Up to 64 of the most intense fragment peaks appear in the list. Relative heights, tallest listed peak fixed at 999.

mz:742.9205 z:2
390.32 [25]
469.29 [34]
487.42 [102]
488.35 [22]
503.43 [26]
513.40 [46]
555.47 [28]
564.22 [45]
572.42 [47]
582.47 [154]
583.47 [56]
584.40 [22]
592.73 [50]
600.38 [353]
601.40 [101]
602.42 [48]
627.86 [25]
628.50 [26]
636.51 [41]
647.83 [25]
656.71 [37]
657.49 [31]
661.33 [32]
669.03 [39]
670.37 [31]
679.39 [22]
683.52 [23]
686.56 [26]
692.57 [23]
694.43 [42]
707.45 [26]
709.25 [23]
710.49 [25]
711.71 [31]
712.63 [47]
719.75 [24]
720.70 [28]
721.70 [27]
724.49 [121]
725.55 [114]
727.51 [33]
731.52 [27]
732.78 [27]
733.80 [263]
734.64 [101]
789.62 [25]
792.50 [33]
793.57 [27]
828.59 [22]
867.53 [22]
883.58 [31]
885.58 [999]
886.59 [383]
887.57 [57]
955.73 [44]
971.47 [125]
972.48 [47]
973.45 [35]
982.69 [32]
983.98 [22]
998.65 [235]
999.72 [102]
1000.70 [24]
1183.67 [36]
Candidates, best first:
* ATEGKIPGEVISGVK [confident, 99%]
Modified residues: none
Precursor error: +1.2 ppm
Cleavages seen: 8 of 14
Neutral mass: 1483.826 Da
Ions assigned: 885.58 y9 | 886.59 y9 iso1 | 600.38 b6 | 733.80 prec-H2O 2+ | 998.65 y10 | 582.47 b6-H2O | 999.72 y10 iso1 | 487.42 b5 | 601.40 b6 iso1 | 602.42 y6 | 572.42 a6 | 1183.67 y12 | 469.29 b5-H2O | 982.69 b10 | 883.58 b9 | 731.52 y7 | 503.43 y5 | 707.45 y14 2+ | 390.32 y4 | 488.35 b5 iso1 | 679.39 b7-H2O | 867.53 y9-H2O

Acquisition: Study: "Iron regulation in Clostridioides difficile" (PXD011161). The material is from Clostridioides difficile 050-P50-2011. Sample conditions: material: cells (cytoplasmic proteome); genotype: wild type; treatment: low iron; dose: 0.2 µM iron; time: exponential growth phase; medium: Clostridium difficile minimal medium (CDMM). Digestion protease: trypsin. For these measurements the instrument was LTQ Orbitrap Elite and fragmentation was done by CID. MS2 resolution: low (0.5 m/z tolerance).